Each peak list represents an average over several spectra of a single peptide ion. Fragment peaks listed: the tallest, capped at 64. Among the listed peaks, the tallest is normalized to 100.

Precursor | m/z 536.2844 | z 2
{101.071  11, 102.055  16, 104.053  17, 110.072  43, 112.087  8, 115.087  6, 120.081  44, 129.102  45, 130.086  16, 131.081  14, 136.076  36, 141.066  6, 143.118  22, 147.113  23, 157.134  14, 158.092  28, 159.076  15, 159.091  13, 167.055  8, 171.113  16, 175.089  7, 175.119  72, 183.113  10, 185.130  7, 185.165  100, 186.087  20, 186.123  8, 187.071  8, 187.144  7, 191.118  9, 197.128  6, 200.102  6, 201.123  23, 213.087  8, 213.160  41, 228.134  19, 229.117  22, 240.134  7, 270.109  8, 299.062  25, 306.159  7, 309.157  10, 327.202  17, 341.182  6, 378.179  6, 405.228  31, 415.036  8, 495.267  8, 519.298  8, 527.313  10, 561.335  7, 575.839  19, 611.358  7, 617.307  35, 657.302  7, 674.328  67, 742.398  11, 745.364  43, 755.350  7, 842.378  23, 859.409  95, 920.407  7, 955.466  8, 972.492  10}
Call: VLNAGPDVMR
Conf.: 0.99
Calculated mass: 1070.5543 Da
Matched intensity: 53%
Ions assigned:
175.119,y(1)
306.159,y(2)
405.228,y(3)
617.307,y(5)
309.157,y(5)++
674.328,y(6)
745.364,y(7)
859.409,y(8)
972.492,y(9)
213.160,b(2)
327.202,b(3)
158.092,y(1)-NH3
657.302,y(6)-NH3
842.378,y(8)-NH3
955.466,y(9)-NH3
185.165,a(2)
186.087,internal NA
213.087,internal PD
228.134,internal LN
270.109,internal GPD
104.053,imm M
112.087,imm R-NH3

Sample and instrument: The sample material stems from Escherichia coli. Ions fragmented via HCD.